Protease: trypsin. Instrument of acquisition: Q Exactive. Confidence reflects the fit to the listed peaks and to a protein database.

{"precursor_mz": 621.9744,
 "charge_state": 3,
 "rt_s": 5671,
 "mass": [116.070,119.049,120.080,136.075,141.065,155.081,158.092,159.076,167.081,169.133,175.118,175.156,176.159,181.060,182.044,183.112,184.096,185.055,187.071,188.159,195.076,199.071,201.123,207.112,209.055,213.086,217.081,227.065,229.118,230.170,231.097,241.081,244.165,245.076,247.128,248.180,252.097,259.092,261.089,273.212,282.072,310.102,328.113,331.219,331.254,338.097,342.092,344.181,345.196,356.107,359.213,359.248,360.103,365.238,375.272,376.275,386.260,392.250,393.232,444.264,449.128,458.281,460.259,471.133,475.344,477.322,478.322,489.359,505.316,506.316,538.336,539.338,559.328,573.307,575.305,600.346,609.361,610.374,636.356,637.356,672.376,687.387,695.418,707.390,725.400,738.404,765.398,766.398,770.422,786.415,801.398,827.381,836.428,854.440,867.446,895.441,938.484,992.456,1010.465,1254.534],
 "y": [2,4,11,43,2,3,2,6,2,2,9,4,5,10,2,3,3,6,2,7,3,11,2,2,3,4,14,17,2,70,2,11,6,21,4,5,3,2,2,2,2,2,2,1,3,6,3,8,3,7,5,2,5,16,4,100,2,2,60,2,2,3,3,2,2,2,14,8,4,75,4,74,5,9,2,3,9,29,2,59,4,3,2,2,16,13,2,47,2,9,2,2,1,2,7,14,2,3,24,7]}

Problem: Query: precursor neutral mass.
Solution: 1862.901 Da, which is the difference m/z − 1.00728 multiplied by 3.

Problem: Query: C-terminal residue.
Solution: The residue is lysine (K).

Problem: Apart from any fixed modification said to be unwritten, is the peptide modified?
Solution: Yes. What should be reported: a TMT 6/10/11-plex tag on the N-terminus and a TMT 6/10/11-plex tag on K11.

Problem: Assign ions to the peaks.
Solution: y1 at 376.275, y2 at 539.338, y3 at 610.374, y4 at 725.400, y5 at 854.440, b1 at 393.232, b2 at 506.316, b3 at 637.356, b4 at 766.398, b5 at 895.441, b6 at 1010.465, b8 at 1254.534, y1-NH3 at 359.248, y4-H2O at 707.390, y5-H2O at 836.428, b6-H2O at 992.456, a1 at 365.238, a2 at 478.322, a3 at 609.361, a4 at 738.404, a5 at 867.446, int. DA-CO at 159.076, int. DA at 187.071, int. ED-CO at 217.081, int. ED-H2O at 227.065, int. EE-CO at 231.097, int. EE-H2O at 241.081, int. ED at 245.076, int. EE at 259.092, int. ME at 261.089, int. DED-H2O at 342.092, int. DED at 360.103, immonium Y at 136.075, tag ion at 230.170

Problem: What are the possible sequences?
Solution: (tmt)-YLMEEDEDAYK(tmt)
Match probability: 99%

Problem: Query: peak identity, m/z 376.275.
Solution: Peak at m/z 376.275, assigned y1: the last residue (K), charge 1+.

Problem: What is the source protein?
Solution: Large ribosomal subunit protein uL18 (RPL5, P46777), residues 210 to 220.

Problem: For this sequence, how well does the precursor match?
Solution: Compared with the calculated m/z (621.9744), the error amounts to 0.0 ppm.